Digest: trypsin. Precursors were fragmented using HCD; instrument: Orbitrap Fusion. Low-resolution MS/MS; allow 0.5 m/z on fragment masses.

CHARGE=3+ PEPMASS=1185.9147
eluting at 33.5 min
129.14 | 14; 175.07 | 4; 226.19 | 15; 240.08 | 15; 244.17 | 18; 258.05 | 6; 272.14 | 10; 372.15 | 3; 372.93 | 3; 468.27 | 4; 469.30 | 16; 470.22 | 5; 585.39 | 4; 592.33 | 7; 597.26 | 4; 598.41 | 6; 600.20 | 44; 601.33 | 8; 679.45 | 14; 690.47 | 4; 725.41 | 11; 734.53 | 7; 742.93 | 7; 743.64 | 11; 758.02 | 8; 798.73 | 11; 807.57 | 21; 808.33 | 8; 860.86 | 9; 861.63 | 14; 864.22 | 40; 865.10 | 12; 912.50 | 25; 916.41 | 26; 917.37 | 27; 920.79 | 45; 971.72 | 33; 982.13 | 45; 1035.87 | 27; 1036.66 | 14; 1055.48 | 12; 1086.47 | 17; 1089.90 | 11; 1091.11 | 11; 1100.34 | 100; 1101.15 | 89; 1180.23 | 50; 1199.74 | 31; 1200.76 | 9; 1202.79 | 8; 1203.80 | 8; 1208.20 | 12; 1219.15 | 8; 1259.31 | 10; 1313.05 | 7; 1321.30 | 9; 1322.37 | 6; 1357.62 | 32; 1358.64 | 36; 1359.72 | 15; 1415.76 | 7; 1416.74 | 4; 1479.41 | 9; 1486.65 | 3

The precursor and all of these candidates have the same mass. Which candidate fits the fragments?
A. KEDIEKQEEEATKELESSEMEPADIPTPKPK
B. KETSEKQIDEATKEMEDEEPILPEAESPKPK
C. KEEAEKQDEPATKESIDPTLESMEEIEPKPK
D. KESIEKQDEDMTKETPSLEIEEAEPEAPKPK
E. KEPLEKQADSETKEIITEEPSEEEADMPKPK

E, peptide KEPLEKQADSETKEIITEEPSEEEADMPKPK. Tally of matched b and y ions: 8 for A, 8 for B, 15 for C, 8 for D and 25 for E.

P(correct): 0.99
Assigned peaks: y1-H2O (129.14), y2-H2O (226.19), b2-H2O (240.08), y2 (244.17), b2 (258.05), y3 (372.15), b4 (468.27), y4 (469.30), y4 isotope (470.22), b5 (597.26), y5 (600.20), y5 isotope (601.33), b6 (725.41), b13++ (742.93), b14++ (807.57), b15++ (864.22), b16++ (920.79), b18++ (1035.87), b19-H2O++ (1091.11), prec-H2O+++ (1180.23), y22++ (1259.31), b23++ (1321.30), y12 (1357.62), y13 (1486.65)